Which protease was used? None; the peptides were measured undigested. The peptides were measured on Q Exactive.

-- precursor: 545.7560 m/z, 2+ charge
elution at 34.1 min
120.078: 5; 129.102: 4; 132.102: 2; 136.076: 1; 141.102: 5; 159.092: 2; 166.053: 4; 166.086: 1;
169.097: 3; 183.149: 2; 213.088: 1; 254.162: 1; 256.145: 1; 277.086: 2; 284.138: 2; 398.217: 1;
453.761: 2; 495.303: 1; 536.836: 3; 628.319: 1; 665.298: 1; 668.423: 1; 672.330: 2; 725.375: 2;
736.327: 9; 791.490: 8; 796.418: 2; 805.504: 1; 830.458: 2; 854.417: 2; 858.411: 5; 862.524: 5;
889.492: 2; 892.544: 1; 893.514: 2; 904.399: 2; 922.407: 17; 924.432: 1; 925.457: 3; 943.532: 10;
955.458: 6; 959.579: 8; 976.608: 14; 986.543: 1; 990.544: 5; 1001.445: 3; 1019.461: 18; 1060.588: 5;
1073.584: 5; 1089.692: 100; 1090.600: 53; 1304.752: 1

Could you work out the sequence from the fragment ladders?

The precursor appears at m/z 545.7560 with charge 2+; its neutral mass is 1089.497 Da.

From a start of water plus a proton (19.018), the y ions read from the C-terminal end:
y1 166.053: +147.035 = M(+15.99)
y? 665.298: +499.245 = an unresolved gap
y? 736.327: +71.029 = A
y? 922.407: +186.080 = W
y? 1019.461: +97.054 = P
What is left from the last y ion to MH+: 71.04 = A

b ladder, read from the N-terminal end, beginning with a proton (1.007):
b2 169.097: +168.090 = a gap that may be A + P (this step gives no order)
b? 796.418: +627.321 = an unresolved gap
b? 925.457: +129.039 = E
From the last b ion up to MH+ less water: 147.04 = M(+15.99)

The complement of y 665.298 lies 370.20 from b 796.418: an unresolved gap

Together the steps give APWA<gap 370.20>EM[+15.9949], with each open stretch written as its mass.

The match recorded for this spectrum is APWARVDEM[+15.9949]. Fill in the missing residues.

RVD weighs 370.196, for the gap of 370.20.
The peptide's calculated mass is 1089.491 Da.

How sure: 90%
Ion assignments:
y8	1019.46
y7	922.41
y6	736.33
y8-CH4SO	955.46
y7-CH4SO	858.41
a2	141.10
y1	166.05
y8-H2O	1001.45
b8	925.46
b2	169.10
b7	796.42
y6-CH4SO	672.33
immonium W	159.09
y7-H2O	904.40
y2-H2O	277.09
internal PWARVD	725.38
y5	665.30